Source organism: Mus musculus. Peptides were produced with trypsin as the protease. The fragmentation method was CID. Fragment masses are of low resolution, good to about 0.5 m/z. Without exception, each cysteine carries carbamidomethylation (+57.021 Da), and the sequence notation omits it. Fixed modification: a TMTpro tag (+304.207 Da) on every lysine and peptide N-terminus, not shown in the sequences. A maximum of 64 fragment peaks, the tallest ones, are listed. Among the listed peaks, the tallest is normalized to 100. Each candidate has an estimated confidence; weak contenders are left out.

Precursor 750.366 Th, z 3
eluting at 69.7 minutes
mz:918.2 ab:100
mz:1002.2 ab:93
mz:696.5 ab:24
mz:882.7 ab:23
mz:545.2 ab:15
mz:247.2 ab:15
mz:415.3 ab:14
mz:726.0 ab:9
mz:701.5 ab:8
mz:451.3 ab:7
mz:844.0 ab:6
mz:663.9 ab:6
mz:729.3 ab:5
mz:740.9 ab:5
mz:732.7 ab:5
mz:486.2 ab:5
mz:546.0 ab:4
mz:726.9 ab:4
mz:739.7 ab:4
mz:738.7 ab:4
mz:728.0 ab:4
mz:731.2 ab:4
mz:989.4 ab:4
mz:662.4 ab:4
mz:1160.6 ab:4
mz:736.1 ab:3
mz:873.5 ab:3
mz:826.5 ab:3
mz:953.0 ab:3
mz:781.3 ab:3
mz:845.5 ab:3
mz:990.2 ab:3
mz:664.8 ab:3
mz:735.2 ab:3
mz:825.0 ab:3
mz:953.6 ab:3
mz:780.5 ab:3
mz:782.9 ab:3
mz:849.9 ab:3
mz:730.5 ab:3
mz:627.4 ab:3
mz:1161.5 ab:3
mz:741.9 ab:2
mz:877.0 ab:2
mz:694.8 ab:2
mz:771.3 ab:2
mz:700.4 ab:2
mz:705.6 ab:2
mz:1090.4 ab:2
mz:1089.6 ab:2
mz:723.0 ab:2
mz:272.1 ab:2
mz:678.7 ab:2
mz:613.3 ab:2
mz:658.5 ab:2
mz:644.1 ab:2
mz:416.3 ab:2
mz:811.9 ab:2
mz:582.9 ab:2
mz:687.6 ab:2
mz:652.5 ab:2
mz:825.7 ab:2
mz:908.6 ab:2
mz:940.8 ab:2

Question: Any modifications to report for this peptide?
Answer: Yes, the peptide bears phosphorylation on T10.

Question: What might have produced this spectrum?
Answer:
- LGAEEERPGT[Phospho]PELAPAPM | firm, 99%

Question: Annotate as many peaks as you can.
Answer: [(247.2, "y(2)"), (415.3, "y(4)"), (416.3, "y(4) isotope"), (486.2, "y(5)"), (545.2, "b(7)^2+"), (663.9, "b(10)-H3PO4^2+"), (882.7, "b(13)^2+"), (908.6, "y(9)-H3PO4"), (918.2, "b(14)^2+"), (953.0, "b(16)-H3PO4^2+"), (1002.2, "b(16)^2+"), (1089.6, "b(7)"), (1160.6, "y(11)"), (1161.5, "y(11) isotope")]